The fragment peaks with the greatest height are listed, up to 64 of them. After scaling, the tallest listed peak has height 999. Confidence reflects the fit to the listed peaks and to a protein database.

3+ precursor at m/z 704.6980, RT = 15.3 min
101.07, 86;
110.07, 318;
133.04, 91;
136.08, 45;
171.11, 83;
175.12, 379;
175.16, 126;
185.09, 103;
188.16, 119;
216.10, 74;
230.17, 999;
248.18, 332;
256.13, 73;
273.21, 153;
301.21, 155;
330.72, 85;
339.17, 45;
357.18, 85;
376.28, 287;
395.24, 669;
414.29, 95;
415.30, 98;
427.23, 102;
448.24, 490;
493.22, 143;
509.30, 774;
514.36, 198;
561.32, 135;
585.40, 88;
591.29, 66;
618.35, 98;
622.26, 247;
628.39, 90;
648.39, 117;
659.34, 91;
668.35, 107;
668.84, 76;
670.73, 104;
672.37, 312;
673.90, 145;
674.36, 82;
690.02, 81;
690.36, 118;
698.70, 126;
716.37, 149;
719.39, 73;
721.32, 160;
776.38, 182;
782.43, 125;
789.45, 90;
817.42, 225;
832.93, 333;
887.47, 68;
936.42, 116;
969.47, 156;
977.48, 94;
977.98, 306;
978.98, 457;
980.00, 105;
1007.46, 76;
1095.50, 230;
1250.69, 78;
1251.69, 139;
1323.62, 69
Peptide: [TMT6plex]-W[Dioxidation]IGTC[Carbamidomethyl]TDIDEQK[TMT6plex]R
Confidence: 90%
Chemical formula: C84[13C]8H148N22[15N]2O30S | Calculated mass: 2111.0723 Da | Intensity explained: 44% | Cleavages seen: 8 of 12 | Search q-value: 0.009 | Taxon: Qipengyuania flava
Annotation: tag ion (230.17), y6²⁺ (509.30), y4²⁺ (395.24), b1 (448.24), y1 (175.12), y12²⁺ (832.93), b7 (1095.50), y2-H2O (514.36), y11²⁺ (776.38), b2 (561.32), precursor-H2O³⁺ (698.70), b3 (618.35), immonium C(cam) (133.04), immonium Q (101.07), y3²⁺ (330.72), b4 (719.39), b9 (1323.62), y5-NH3 (887.47)

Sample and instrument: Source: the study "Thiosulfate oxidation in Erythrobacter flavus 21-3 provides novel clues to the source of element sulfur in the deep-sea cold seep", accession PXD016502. The sample under study is from Qipengyuania flava. The study asks how the cold-seep bacterium Erythrobacter flavus 21-3, which lacks the Sox complex, oxidises thiosulfate and makes zero-valent sulfur. TMT proteomics compared cells grown in 2216E medium with or without 40 mM thiosulfate, harvested at 18 h and 36 h, in three biological replicates. Candidate genes were then tested with knockout mutants. Conditions of this sample: strain: 21-3; genome: CP032228; material: cells; genotype: wild type; medium: 2216E marine broth in artificial seawater. Digested with trypsin. Spectra were recorded on Q Exactive Plus using HCD fragmentation.